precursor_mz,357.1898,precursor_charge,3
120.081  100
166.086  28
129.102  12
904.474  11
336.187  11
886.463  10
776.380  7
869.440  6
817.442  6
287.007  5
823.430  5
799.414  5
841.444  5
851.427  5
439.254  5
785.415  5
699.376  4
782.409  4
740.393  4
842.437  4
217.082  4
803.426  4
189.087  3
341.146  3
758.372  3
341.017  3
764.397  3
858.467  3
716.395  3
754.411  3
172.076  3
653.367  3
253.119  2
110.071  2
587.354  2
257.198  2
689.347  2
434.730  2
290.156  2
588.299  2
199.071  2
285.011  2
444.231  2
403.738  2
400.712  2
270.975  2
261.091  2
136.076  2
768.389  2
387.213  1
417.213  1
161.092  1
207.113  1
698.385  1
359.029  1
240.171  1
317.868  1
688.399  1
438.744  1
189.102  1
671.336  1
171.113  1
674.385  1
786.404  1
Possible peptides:
1. KKKDSETSF | near certain, 99%
Formula: C46H76N12O17 | Theoretical neutral mass: 1068.5451 Da | Precursor error: +2.3 ppm | Intensity explained: 59% | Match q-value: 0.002 | Protein: Splicing factor C9orf78 (C9orf78, Q9NZ63) | Residues: 204-212 | Precursor neutral mass: 1068.548 Da | Order not shown by the fragments: K3-S5
Ion assignments: 120.081 is imm. F, 166.086 is y1, 129.102 is b2²⁺, 904.474 is b8, 886.463 is b8-H2O, 817.442 is b7, 217.082 is int SE, 189.087 is int TS, 716.395 is b6, 253.119 is y2, 587.354 is b5, 257.198 is b2, 199.071 is int SE-H2O, 444.231 is b8-NH3²⁺, 400.712 is b7-NH3²⁺, 161.092 is int TS-CO, 698.385 is b6-H2O, 240.171 is b2-NH3, 688.399 is a6

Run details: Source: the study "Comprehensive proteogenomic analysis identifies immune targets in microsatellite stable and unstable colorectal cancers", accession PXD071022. Sample: Homo sapiens. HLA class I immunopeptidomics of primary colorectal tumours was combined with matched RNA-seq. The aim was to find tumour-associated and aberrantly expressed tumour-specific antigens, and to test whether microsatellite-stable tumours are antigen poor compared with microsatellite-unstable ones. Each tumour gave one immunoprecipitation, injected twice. The sample: material: primary tumor tissue (colon); clinical group: colorectal adenocarcinoma; extract: HLA class I peptides (W6/32 immunoprecipitation). The peptides were analyzed without enzymatic digestion. Run on Orbitrap Ascend.